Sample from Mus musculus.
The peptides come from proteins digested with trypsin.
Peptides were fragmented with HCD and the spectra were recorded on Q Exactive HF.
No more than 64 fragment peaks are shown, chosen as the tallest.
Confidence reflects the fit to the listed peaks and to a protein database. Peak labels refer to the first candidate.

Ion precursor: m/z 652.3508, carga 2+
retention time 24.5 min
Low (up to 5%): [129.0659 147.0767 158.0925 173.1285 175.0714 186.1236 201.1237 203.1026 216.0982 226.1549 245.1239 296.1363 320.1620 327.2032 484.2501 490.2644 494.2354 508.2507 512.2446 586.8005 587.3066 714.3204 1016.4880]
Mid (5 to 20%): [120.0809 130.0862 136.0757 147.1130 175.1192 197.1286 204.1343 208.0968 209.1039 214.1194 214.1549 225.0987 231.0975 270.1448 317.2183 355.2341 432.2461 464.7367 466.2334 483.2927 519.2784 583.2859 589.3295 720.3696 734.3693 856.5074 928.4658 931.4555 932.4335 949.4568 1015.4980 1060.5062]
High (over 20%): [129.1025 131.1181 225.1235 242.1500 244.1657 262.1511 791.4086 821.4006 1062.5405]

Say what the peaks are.
129.1025 → y(1)-H2O
130.0862 → y(1)-NH3
147.0767 → internal-SS-CO
147.1130 → y(1)
175.0714 → internal-SS
186.1236 → y(2)-H2O
204.1343 → y(2)
214.1549 → a(2)
216.0982 → internal-QS
225.1235 → b(2)-NH3
242.1500 → b(2)
317.2183 → y(3)
355.2341 → b(3)
432.2461 → y(4)
483.2927 → b(4)
519.2784 → y(5)
586.8005 → y(11)-H2O²⁺
587.3066 → y(11)-H2O²⁺ M+1
734.3693 → y(7)
821.4006 → y(8)
931.4555 → y(9)-H2O
932.4335 → y(9)-NH3
949.4568 → y(9)
1062.5405 → y(10)

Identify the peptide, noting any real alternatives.
LQIQSSQSDLGK
Assignment confidence: 90%
Alternative assignments: -

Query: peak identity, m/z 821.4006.
For m/z 821.4006, the assignment is y(8): the last 8 residues (SSQSDLGK), charge 1+.